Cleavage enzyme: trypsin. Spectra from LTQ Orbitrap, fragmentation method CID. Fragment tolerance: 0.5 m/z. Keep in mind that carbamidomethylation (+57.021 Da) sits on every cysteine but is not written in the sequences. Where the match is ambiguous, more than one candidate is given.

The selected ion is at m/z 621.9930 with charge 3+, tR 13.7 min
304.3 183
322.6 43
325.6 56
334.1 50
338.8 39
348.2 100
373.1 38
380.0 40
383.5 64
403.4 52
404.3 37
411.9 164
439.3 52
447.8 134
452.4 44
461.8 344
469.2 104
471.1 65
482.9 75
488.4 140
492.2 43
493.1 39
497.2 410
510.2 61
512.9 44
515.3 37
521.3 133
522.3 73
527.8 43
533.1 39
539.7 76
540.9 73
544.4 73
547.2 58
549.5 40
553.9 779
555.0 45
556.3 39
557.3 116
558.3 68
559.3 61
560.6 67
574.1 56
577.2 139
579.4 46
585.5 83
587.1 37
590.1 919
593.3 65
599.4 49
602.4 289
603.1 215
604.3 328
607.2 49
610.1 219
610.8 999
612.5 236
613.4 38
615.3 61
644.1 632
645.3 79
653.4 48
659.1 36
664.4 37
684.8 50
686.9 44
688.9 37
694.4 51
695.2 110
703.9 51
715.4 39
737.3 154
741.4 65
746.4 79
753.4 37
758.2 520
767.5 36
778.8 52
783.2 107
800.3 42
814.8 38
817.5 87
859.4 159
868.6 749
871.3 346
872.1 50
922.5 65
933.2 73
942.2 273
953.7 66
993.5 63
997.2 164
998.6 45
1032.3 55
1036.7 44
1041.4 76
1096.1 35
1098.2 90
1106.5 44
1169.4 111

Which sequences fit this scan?
KTEQAHAGVALNPSSPEK
Match probability: 99%

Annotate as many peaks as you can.
610.8 is b12++ | 553.9 is b11++ | 868.6 is y17++ | 644.1 is y6+ | 758.2 is y7+ | 497.2 is b10++ | 871.3 is y8+ | 461.8 is b9++ | 942.2 is y9+ | 859.4 is b17++ or y17-H2O++ | 737.3 is b15-H2O++ | 488.4 is b10-H2O++ | 521.3 is y10++ | 1169.4 is y12+ | 695.2 is b6+ | 469.2 is b4-H2O+ or b14+++ | 348.2 is b6++ | 1098.2 is y11+ | 585.5 is y12++ | 645.3 is y6+ isotope | 1041.4 is y10+ | 993.5 is b10+ | 547.2 is y5+ | 872.1 is y8+ isotope | 1106.5 is b11+ | 373.1 is y3+

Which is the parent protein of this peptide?
Phosphate:Na+ symporter (C8U37_103184, A0A2T5IPQ2), residues 564 to 581.

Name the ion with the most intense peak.
That's b12++ at m/z 610.8, in other words the first 12 residues (KTEQAHAGVALN), charge 2+.

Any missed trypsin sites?
1 missed: after K1.